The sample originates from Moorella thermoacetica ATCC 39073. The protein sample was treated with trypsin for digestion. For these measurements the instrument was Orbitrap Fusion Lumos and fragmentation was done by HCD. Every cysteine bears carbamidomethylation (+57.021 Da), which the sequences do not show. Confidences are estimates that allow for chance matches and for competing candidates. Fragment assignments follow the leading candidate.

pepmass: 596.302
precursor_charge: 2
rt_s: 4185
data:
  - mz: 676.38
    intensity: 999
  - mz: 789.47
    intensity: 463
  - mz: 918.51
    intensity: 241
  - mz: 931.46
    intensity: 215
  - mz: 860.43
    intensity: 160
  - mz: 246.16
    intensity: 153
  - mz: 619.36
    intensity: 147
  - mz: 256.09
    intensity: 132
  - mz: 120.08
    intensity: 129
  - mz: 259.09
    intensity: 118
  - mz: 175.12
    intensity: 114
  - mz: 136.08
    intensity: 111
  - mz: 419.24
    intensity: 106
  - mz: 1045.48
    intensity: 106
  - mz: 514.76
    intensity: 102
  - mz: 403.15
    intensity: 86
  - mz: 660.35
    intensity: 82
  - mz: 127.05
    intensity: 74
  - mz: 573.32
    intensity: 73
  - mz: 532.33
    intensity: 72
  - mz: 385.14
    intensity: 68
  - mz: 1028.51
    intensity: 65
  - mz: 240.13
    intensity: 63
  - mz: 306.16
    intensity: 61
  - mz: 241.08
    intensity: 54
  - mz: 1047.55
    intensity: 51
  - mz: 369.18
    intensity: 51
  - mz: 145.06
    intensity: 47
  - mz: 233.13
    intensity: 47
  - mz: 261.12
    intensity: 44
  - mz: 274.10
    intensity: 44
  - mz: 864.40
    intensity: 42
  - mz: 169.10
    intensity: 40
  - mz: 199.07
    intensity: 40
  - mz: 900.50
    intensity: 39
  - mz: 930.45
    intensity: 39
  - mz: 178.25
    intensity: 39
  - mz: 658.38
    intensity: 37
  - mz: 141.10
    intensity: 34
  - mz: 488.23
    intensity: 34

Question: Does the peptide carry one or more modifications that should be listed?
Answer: None to report.

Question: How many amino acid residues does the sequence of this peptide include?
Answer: A total of 11 residues.

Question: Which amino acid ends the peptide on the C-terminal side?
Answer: It is arginine (R).

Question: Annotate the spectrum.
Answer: 175.12 [y1 +R]; 306.16 [y2 +M]; 419.24 [y3 +L]; 532.33 [y4 +I]; 619.36 [y5 +S]; 676.38 [y6 +G]; 789.47 [y7 +L]; 918.51 [y8 +E]; 1047.55 [y9 +E]; 145.06 [b2 +GS]; 274.10 [b3 +E]; 403.15 [b4 +E]; 658.38 [y6-H2O]; 900.50 [y8-H2O]; 127.05 [b2-H2O]; 256.09 [b3-H2O]; 385.14 [b4-H2O]; 241.08 [internal-EE-H2O]; 259.09 [internal-EE]

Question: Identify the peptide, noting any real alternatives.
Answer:
1. GSEELGSILMR | fairly confident

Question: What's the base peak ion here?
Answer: The annotation at m/z 676.38 is y6, which stands for the last 6 residues (GSILMR), charge 1+.